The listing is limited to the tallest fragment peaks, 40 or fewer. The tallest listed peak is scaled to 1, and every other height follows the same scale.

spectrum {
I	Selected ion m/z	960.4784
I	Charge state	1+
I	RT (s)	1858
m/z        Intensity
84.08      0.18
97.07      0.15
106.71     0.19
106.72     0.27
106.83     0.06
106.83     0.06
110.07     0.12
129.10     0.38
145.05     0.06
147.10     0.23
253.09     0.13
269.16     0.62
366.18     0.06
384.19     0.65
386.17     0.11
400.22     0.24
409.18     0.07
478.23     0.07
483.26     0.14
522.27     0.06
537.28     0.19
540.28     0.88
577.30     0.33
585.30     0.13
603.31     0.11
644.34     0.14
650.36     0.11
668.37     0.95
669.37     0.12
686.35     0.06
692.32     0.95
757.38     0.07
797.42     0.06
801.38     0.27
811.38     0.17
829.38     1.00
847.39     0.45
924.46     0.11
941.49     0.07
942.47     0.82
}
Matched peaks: 269.16 (y2 +HL), 384.19 (y3 +D), 483.26 (y4 +V), 540.28 (y5 +G), 668.37 (y6 +K), 797.42 (y7 +E), 478.23 (b4), 577.30 (b5 +V), 692.32 (b6 +D), 829.38 (b7 +H), 366.18 (y3-H2O), 522.27 (y5-H2O), 650.36 (y6-H2O), 811.38 (b7-H2O), 801.38 (a7), 942.47 (precursor-H2O), 253.09 (int DH), 400.22 (int KGVD), 409.18 (int GVDH), 84.08 (K-NH3 immonium), 110.07 (H immonium)
Shortlist:
- YEKGVDHL [very high, 99%]
Modified residues: none; Monoisotopic mass: 959.4712 Da; Precursor error: -0.1 ppm; Neutral mass: 959.471 Da; Residues whose order the peaks leave open: none

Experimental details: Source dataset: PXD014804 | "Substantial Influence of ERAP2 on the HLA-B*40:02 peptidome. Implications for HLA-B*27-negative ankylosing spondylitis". The material is from Homo sapiens. HLA class I peptides immunopurified from 1x10^9 cells with W6/32 antibody, eluted with 1% TFA, 5 kDa filtered; Reprosil C18-Aqua capillary column, 180 min 7-40% acetonitrile gradient, Q Exactive Plus data-dependent MS/MS. No protease step here; the peptides were measured undigested. The fragments were produced by HCD.